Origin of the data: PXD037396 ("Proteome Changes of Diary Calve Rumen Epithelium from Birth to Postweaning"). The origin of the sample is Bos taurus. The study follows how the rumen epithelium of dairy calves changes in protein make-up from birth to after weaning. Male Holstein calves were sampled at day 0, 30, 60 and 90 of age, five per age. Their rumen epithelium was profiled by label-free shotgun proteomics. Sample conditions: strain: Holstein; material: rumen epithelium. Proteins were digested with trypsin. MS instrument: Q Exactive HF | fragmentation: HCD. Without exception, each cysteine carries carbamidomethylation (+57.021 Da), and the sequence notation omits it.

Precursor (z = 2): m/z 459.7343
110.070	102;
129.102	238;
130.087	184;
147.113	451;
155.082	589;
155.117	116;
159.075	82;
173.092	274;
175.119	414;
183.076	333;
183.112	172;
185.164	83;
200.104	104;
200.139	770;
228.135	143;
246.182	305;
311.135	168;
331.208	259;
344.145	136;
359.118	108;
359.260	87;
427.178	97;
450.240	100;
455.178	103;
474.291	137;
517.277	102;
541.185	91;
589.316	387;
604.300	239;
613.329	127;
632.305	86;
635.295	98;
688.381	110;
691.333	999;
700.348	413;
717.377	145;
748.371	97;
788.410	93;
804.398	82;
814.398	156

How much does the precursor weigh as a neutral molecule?
Subtract 1.00728 from the m/z and multiply the result by 2: 917.454 Da.

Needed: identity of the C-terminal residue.
Arginine, symbol R.

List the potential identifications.
NLSSADVGR
Estimated confidence: 90%

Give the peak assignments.
  175.119 y1
  200.139 a2
  228.135 b2
  331.208 y3
  517.277 y5
  604.300 y6
  691.333 y7
Likely interfering peptide: EAQDDLVK, charge 2, m/z 459.23; its peaks: y1 147.113, y2 246.182, y4 474.291, y5 589.316, y6 717.377, y7 788.410